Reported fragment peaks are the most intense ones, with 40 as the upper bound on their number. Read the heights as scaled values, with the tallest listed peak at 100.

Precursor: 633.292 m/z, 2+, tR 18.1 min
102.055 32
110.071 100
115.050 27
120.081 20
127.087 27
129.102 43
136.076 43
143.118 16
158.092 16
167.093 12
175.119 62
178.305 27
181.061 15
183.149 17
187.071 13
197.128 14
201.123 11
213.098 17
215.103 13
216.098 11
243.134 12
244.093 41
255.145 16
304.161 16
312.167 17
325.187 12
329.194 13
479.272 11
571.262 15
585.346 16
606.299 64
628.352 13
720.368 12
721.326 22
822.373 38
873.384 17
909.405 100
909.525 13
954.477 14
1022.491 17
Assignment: GGELSTDYNGPR
Conf.: 99%
Modified residues: none; Elemental formula: C52H80N16O21; Calculated mass: 1264.5684 Da; Backbone bonds with an ion: 8 of 11; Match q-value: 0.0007
Peak annotations: 102.055 imm(E), 115.050 b2, 136.076 imm(Y), 158.092 y1-NH3, 175.119 y1, 187.071 internal GE, 201.123 internal LS, 216.098 a3, 243.134 internal EL, 244.093 b3, 255.145 y2-NH3, 312.167 y3-NH3, 329.194 y3, 606.299 y5, 721.326 y6, 822.373 y7, 909.405 y8, 1022.491 y9

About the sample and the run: Sampled organism(s): Scylla paramamosain. The peptides come from proteins digested with trypsin. Note that the data were acquired on Orbitrap Fusion Lumos with HCD fragmentation.